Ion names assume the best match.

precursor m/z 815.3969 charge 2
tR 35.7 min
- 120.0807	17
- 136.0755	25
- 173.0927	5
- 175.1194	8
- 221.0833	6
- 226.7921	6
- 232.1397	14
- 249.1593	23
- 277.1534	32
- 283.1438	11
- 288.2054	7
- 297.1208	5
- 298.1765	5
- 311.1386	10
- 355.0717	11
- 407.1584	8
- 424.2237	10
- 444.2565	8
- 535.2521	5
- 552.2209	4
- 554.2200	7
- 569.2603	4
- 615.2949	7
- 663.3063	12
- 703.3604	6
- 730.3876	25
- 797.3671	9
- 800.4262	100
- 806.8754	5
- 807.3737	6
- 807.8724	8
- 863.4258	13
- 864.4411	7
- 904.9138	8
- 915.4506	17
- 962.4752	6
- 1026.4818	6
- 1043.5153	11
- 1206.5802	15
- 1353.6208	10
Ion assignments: 175.1194: y1 +R; 444.2565: y4 +PAT; 703.3604: y7 +GTT; 800.4262: y8 +P; 915.4506: y9 +D; 1043.5153: y10 +Q; 1206.5802: y11 +Y; 1353.6208: y12 +F; 277.1534: b2 +LY; 424.2237: b3 +F; 1026.4818: y10-NH3; 249.1593: a2; 806.8754: precursor-NH3²⁺; 173.0927: internal AT; 283.1438: internal YF-CO; 311.1386: internal YF; 407.1584: internal YQD; 120.0807: imm(F); 136.0755: imm(Y); 807.3737: precursor-NH3²⁺ iso1; 807.8724: precursor-NH3²⁺ iso2
Best match: LYFYQDPGTTPATR - 0.99
Chemical formula: C75H108N18O23; Error: -2.6 ppm; Matched intensity: 68%; Cleavages seen: 8 of 13; Species: Olea europaea; Observed mass: 1628.779 Da; Residues whose order the peaks leave open: L1-Y2, G8-T10, P11-T13

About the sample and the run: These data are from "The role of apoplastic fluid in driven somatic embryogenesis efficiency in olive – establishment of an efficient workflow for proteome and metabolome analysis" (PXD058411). Source organism: Olea europaea subsp. europaea. Conditions of this sample: strain: cultivar Galega vulgar, embryogenic line; material: conditioned culture medium (secretome). The protein sample was treated with trypsin for digestion. The instrument used was Orbitrap Exploris 240.